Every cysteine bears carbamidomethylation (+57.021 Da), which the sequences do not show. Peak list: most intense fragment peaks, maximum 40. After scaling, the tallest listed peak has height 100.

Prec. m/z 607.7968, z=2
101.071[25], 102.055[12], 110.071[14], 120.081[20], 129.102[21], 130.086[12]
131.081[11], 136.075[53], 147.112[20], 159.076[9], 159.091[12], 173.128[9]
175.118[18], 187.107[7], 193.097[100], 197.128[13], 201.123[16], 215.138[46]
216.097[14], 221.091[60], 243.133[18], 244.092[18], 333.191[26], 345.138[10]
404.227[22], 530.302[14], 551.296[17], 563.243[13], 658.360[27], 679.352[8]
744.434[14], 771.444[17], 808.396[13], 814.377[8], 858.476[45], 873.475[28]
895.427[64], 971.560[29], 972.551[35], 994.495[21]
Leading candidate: GYVSEQFAWK (prob. 99%)
Molecular formula: C58H79N13O16
Intensity explained: 56%
Backbone bonds with an ion: 8 of 9
Protein match: 40S ribosomal protein S10-like (LOC116306921, A0A6P8J0E9)
Residues: 54-63
Peaks accounted for:
101.071[25] [imm. Q], 102.055[12] [imm. E], 110.071[14] [?], 120.081[20] [imm. F], 129.102[21] [y1-H2O], 130.086[12] [y1-NH3]
131.081[11] [?], 136.075[53] [imm. Y], 147.112[20] [y1], 159.076[9] [?], 159.091[12] [imm. W], 173.128[9] [?]
175.118[18] [?], 187.107[7] [int. VS], 193.097[100] [a2], 197.128[13] [?], 201.123[16] [?], 215.138[46] [?]
216.097[14] [?], 221.091[60] [b2], 243.133[18] [?], 244.092[18] [?], 333.191[26] [y2], 345.138[10] [int. SEQ]
404.227[22] [y3], 530.302[14] [?], 551.296[17] [y4], 563.243[13] [?], 658.360[27] [?], 679.352[8] [y5]
744.434[14] [?], 771.444[17] [?], 808.396[13] [y6], 814.377[8] [?], 858.476[45] [?], 873.475[28] [?]
895.427[64] [y7], 971.560[29] [?], 972.551[35] [?], 994.495[21] [y8]
Another precursor seems to contribute: EILSLQNQLR (2+), giving y1 175.118, b2 243.133, y4 530.302, y5 658.360, y6 771.444, y7 858.476, y8 971.560

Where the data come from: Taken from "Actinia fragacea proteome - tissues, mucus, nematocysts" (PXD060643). Source organism: Actinia fragacea. Experimental condition: material: nematocysts; extract: SDT buffer protein extract, trypsin digest. Proteins were digested with trypsin. Run on Q Exactive HF.